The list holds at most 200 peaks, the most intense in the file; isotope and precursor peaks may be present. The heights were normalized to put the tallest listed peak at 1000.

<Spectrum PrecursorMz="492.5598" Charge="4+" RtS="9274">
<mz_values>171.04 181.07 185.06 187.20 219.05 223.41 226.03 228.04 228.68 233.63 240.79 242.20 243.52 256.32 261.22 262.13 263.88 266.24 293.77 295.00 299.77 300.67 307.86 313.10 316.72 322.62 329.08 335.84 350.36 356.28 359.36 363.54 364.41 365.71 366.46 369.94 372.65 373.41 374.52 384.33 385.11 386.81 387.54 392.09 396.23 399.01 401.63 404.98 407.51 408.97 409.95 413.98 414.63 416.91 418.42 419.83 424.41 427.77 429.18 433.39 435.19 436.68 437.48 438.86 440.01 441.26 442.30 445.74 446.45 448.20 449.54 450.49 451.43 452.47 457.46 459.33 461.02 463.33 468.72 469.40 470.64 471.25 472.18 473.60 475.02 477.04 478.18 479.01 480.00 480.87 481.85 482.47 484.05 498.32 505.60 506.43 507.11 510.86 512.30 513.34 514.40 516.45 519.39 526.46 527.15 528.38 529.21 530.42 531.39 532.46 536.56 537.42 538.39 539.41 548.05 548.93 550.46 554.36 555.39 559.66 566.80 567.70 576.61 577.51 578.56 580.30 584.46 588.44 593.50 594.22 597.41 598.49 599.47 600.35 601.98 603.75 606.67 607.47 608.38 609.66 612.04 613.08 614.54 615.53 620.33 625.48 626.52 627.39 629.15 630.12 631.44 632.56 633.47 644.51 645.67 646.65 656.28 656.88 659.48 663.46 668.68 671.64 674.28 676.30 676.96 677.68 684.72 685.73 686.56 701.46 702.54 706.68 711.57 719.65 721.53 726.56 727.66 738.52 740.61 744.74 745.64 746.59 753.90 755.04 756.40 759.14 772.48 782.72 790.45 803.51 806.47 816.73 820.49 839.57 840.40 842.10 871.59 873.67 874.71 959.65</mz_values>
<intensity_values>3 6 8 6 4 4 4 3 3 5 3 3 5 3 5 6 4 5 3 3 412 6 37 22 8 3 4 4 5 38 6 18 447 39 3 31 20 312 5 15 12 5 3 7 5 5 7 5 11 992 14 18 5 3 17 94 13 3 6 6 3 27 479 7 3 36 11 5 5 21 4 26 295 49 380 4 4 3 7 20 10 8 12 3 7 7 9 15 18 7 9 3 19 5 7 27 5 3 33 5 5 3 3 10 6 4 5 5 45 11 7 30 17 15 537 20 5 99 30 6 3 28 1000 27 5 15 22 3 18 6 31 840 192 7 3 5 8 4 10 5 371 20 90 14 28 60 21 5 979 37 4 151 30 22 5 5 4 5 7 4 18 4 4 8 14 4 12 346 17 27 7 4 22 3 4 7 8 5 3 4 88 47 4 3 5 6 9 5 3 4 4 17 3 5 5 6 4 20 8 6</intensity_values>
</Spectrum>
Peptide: [TMTpro]-IITLAGPTNAIFK[TMTpro]
Confidence in the match: 99%
Other contenders: none close
Mods: a TMTpro tag on the N-terminus and a TMTpro tag on K13
Chemical formula: C80[13C]14H157N17[15N]4O23
Monoisotopic mass: 1966.2112 Da
Mass error: -0.6 ppm
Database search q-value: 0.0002
Source protein: Poly(rC)-binding protein 2 (PCBP2, Q15366)
Residues: 58-70
Organism: Homo sapiens
Neutral mass: 1966.210 Da
Order taken from the database: I1-I2, P7-A10
Peaks accounted for:
576.61 → y8++
408.97 → b5++
629.15 → b10++
598.49 → y2
548.05 → y7++
437.48 → b6++
299.77 → y2++
612.04 → y9++
685.73 → b11++
373.41 → b4++
451.43 → y1
599.47 → y2 iso1
632.56 → b3
614.54 → b3-H2O
745.64 → b4
452.47 → y1 iso1
746.59 → b4 iso1
531.39 → b2
633.47 → b3 iso1
711.57 → y3
584.46 → b9-H2O++
873.67 → b6
615.53 → b3-H2O iso1
532.46 → b2 iso1
874.71 → b6 iso1

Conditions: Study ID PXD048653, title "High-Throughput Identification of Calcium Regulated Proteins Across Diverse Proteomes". Source species: Homo sapiens. Proteome integral solubility alteration (PISA) thermal stability assays were used to find proteins whose thermostability changes with calcium, across human cell lysate, yeast lysate and mouse mitochondria. In these runs, HEK293T lysates treated with EGTA, calcium, magnesium or calcium plus magnesium were heated over a 42-62 °C gradient, and the soluble fractions were TMTpro-multiplexed and fractionated. Recorded for this sample: strain: HEK293T; material: cell lysate, soluble fraction after heating; treatment: thermal gradient 42-62 °C (PISA). Protease: trypsin. Peptides were fragmented with CID and the spectra were recorded on Orbitrap Eclipse. The fragment scans are low resolution (about ±0.5 m/z).